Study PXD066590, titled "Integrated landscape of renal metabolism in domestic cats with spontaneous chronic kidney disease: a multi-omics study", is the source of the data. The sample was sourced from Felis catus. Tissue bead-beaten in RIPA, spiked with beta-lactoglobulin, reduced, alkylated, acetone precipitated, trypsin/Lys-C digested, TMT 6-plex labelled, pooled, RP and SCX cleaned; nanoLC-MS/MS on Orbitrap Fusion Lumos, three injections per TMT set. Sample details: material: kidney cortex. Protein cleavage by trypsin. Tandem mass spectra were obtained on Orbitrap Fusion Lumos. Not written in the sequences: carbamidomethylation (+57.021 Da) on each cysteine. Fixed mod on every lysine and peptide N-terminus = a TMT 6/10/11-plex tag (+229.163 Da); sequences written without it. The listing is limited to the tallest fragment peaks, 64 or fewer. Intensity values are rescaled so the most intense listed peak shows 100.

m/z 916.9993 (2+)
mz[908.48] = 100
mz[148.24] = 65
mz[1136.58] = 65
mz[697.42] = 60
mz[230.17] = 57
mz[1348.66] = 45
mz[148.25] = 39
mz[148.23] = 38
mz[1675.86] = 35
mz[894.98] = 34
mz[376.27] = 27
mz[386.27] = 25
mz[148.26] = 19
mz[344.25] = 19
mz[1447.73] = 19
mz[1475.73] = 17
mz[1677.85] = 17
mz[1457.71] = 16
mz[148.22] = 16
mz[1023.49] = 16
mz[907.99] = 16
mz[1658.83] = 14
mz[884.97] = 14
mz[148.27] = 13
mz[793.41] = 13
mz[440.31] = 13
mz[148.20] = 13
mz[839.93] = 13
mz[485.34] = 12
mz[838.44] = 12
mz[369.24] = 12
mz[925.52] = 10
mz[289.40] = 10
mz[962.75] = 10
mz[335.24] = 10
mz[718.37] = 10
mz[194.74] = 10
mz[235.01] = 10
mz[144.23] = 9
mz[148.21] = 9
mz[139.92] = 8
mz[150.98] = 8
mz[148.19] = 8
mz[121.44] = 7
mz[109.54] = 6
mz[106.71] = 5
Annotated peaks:
* 376.27 = y1
* 793.41 = y4
* 1023.49 = y6
* 1136.58 = y7
* 1348.66 = y9
* 1447.73 = y10
* 386.27 = b1
* 485.34 = b2
* 697.42 = b4
* 1457.71 = b10
* 907.99 = parent-H2O++
* 908.48 = parent-NH3++
* 230.17 = tag ion
Interpretation: RVPDITECQEK
Probability correct: 0.99
Mods: only the fixed ones
Chemical formula: C72[13C]8H135N19[15N]2O25S
Precursor error: -1.5 ppm
Intensity explained: 47%
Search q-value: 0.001
Measured neutral mass: 1831.984 Da